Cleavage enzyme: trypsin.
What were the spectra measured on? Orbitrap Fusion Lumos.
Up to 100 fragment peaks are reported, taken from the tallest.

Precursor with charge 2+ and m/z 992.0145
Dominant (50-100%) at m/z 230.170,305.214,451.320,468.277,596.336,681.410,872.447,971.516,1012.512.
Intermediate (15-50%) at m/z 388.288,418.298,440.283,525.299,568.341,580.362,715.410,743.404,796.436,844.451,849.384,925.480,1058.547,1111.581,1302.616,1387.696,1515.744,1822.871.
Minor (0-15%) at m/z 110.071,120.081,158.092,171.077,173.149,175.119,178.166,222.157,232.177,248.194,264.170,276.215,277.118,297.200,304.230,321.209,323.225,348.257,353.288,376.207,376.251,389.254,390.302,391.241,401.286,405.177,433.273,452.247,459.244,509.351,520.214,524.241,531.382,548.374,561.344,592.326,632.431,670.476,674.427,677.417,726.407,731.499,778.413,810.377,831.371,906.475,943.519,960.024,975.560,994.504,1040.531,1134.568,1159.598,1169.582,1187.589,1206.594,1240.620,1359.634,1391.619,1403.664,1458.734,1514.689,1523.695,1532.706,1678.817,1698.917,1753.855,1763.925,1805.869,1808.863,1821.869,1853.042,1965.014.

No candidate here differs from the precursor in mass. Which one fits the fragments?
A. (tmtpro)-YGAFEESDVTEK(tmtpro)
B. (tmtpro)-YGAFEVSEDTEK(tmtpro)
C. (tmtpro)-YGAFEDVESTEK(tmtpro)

Answer B: (tmtpro)-YGAFEVSEDTEK(tmtpro). b and y ion matches: 16 for A, 22 for B and 16 for C.

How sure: very strong, 99%
Fragment matches: 120.081 -> imm F | 277.118 -> int. FE | 305.214 -> whole tag | 405.177 -> int. GAFE | 440.283 -> a1 | 451.320 -> y1 | 468.277 -> b1 | 525.299 -> b2 | 568.341 -> a3 | 580.362 -> y2 | 596.336 -> b3 | 681.410 -> y3 | 715.410 -> a4 | 743.404 -> b4 | 796.436 -> y4 | 844.451 -> a5 | 872.447 -> b5 | 925.480 -> y5 | 943.519 -> a6 | 971.516 -> b6 | 994.504 -> y6-H2O | 1012.512 -> y6 | 1040.531 -> b7-H2O | 1058.547 -> b7 | 1111.581 -> y7 | 1159.598 -> a8 | 1169.582 -> b8-H2O | 1187.589 -> b8 | 1240.620 -> y8 | 1302.616 -> b9 | 1387.696 -> y9 | 1403.664 -> b10 | 1458.734 -> y10 | 1514.689 -> b11-H2O | 1515.744 -> y11 | 1532.706 -> b11